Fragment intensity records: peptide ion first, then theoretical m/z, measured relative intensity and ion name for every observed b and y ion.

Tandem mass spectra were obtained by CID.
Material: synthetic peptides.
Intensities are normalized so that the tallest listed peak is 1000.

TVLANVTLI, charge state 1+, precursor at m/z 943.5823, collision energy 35
314.207, int 2 b3
346.234, int 6 y3
385.245, int 6 b4
445.302, int 2 y4
499.287, int 74 b5
559.345, int 25 y5
598.356, int 255 b6
630.382, int 31 y6
699.404, int 174 b7
743.466, int 80 y7
812.488, int 1000 b8
842.535, int 1 y8

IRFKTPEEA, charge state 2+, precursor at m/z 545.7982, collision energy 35
219.098, int 38 y2
270.192, int 169 b2
323.705, int 7 b5²⁺
337.671, int 4 y6²⁺
348.140, int 22 y3
372.232, int 43 b6²⁺
411.206, int 5 y7²⁺
417.261, int 66 b3
436.753, int 380 b7²⁺
445.193, int 721 y4
489.256, int 43 y8²⁺
501.274, int 1000 b8²⁺
646.404, int 437 b5
674.336, int 49 y6
743.456, int 29 b6
821.404, int 120 y7
872.499, int 225 b7
977.505, int 3 y8
1001.541, int 4 b8

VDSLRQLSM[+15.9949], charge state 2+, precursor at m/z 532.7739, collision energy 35
166.053, int 159 y1
215.103, int 117 b2
253.085, int 573 y2
286.164, int 1 b5²⁺
302.135, int 59 b3
325.668, int 2 y5²⁺
350.193, int 3 b6²⁺
366.169, int 73 y3
382.210, int 4 y6²⁺
406.735, int 8 b7²⁺
415.219, int 25 b4
425.726, int 341 y7²⁺
483.240, int 98 y8²⁺
494.228, int 87 y4
571.320, int 148 b5
650.329, int 319 y5
699.378, int 128 b6
763.413, int 81 y6
812.462, int 1000 b7
850.445, int 318 y7
899.495, int 471 b8
965.472, int 59 y8

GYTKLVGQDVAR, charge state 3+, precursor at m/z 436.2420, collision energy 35
173.116, int 7 y3²⁺
175.119, int 37 y1
221.092, int 137 b2
230.629, int 30 y4²⁺
246.156, int 196 y2
282.163, int 3 b5²⁺
294.659, int 99 y5²⁺
322.140, int 91 b3
323.169, int 362 y6²⁺
331.697, int 30 b6²⁺
345.224, int 207 y3
360.208, int 88 b7²⁺
372.704, int 56 y7²⁺
429.246, int 45 y8²⁺
450.235, int 8 b4
460.251, int 582 y4
481.751, int 48 b9²⁺
493.293, int 142 y9²⁺
531.285, int 59 b10²⁺
543.817, int 1000 y10²⁺
563.319, int 16 b5
566.803, int 13 b11²⁺
588.310, int 43 y5
625.349, int 1 y11²⁺
645.331, int 148 y6
662.387, int 124 b6
719.409, int 21 b7
744.400, int 5 y7
847.467, int 6 b8
857.484, int 4 y8
962.494, int 7 b9

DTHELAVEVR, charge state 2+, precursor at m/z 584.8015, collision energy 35
175.119, int 43 y1
217.082, int 6 b2
274.187, int 494 y2
287.171, int 3 y5²⁺
298.637, int 4 b5²⁺
334.156, int 7 b6²⁺
343.713, int 13 y6²⁺
354.141, int 141 b3
383.690, int 6 b7²⁺
403.230, int 188 y3
408.235, int 7 y7²⁺
448.211, int 16 b8²⁺
483.183, int 411 b4
502.298, int 333 y4
527.288, int 1000 y9²⁺
573.336, int 507 y5
596.267, int 260 b5
667.305, int 246 b6
686.420, int 929 y6
766.373, int 171 b7
815.462, int 842 y7
895.416, int 264 b8
952.521, int 52 y8
994.484, int 55 b9
1053.569, int 1 y9

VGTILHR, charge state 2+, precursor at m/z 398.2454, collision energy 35
157.097, int 83 b2
175.119, int 182 y1
258.145, int 189 b3
269.677, int 48 y4²⁺
311.190, int 979 b6²⁺
312.178, int 452 y2
320.200, int 803 y5²⁺
348.711, int 827 y6²⁺
371.229, int 106 b4
425.262, int 1000 y3
484.313, int 74 b5
538.346, int 412 y4
621.372, int 236 b6
639.394, int 246 y5
696.415, int 218 y6

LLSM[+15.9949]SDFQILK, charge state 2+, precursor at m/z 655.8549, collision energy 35
227.175, int 100 b2
260.197, int 96 y2
314.207, int 36 b3
324.708, int 1 y5²⁺
373.281, int 56 y3
382.221, int 7 y6²⁺
461.243, int 32 b4
499.255, int 22 y8²⁺
501.340, int 91 y4
542.771, int 1000 y9²⁺
548.275, int 106 b5
599.313, int 166 y10²⁺
648.408, int 161 y5
663.302, int 14 b6
763.435, int 118 y6
810.370, int 27 b7
850.467, int 266 y7
938.429, int 80 b8
997.502, int 121 y8
1051.513, int 117 b9
1084.534, int 785 y9
1164.597, int 108 b10
1197.618, int 11 y10

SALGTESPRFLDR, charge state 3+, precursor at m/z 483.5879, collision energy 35
145.577, int 1 y2²⁺
159.076, int 94 b2
175.119, int 10 y1
202.119, int 1 y3²⁺
272.160, int 93 b3
275.653, int 1 y4²⁺
329.182, int 21 b4
402.230, int 10 y6²⁺
403.230, int 4 y3
430.230, int 12 b5
445.746, int 47 y7²⁺
450.233, int 3 b9²⁺
510.267, int 76 y8²⁺
550.298, int 4 y4
559.272, int 7 b6
560.791, int 97 y9²⁺
580.309, int 147 b11²⁺
589.302, int 553 y10²⁺
637.822, int 53 b12²⁺
645.844, int 1000 y11²⁺
646.304, int 1000 b7
681.362, int 19 y12²⁺
706.399, int 2 y5
743.357, int 1 b8
803.452, int 1 y6
890.484, int 1 y7

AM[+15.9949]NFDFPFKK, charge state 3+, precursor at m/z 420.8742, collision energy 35
138.108, int 102 y2²⁺
147.113, int 13 y1
219.080, int 85 b2
260.168, int 155 y4²⁺
275.208, int 28 y2
333.123, int 23 b3
333.702, int 1000 y5²⁺
391.216, int 62 y6²⁺
422.276, int 1 y3
480.191, int 38 b4
519.329, int 297 y4
521.771, int 540 y8²⁺
557.755, int 57 b9²⁺
595.218, int 751 b5
595.289, int 751 y9²⁺
666.397, int 46 y5
742.286, int 31 b6
781.424, int 34 y6
839.339, int 1 b7
928.493, int 2 y7
986.408, int 3 b8
1042.536, int 1 y8

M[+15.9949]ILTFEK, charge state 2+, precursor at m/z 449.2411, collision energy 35
147.113, int 30 y1
261.127, int 252 b2
276.155, int 39 y2
319.181, int 18 y5²⁺
374.211, int 176 b3
423.224, int 98 y3
475.258, int 27 b4
524.271, int 332 y4
622.327, int 9 b5
637.356, int 1000 y5
750.440, int 58 y6
751.370, int 69 b6

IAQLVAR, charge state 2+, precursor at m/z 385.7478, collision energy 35
175.119, int 80 y1
185.128, int 367 b2
246.156, int 227 y2
293.687, int 550 y5²⁺
313.187, int 396 b3
329.206, int 52 y6²⁺
345.224, int 352 y3
426.271, int 175 b4
458.309, int 634 y4
525.340, int 111 b5
586.367, int 1000 y5
596.377, int 44 b6
657.404, int 206 y6

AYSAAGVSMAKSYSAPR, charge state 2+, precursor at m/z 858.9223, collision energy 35
272.172, int 27 y2
322.140, int 23 b3
343.209, int 29 y3
393.177, int 19 b4
430.241, int 64 y4
440.238, int 31 y8²⁺
464.214, int 23 b5
505.758, int 14 y9²⁺
519.258, int 14 b11²⁺
521.235, int 39 b6
549.274, int 46 y10²⁺
593.304, int 107 y5
598.808, int 26 y11²⁺
620.304, int 50 b7
627.319, int 157 y12²⁺
644.306, int 11 b13²⁺
662.838, int 148 y13²⁺
680.336, int 401 y6
698.356, int 135 y14²⁺
707.336, int 35 b8
723.340, int 16 b15²⁺
741.872, int 318 y15²⁺
771.867, int 21 b16²⁺
808.431, int 268 y7
823.404, int 112 y16²⁺
838.376, int 33 b9
879.468, int 297 y8
909.413, int 38 b10
1010.509, int 260 y9
1037.508, int 27 b11
1097.541, int 1000 y10
1124.541, int 64 b12
1196.609, int 139 y11
1253.631, int 412 y12
1287.604, int 28 b13
1324.668, int 159 y13
1374.636, int 29 b14
1395.705, int 30 y14
1445.673, int 43 b15
1482.737, int 29 y15
1542.726, int 10 b16
1645.800, int 1 y16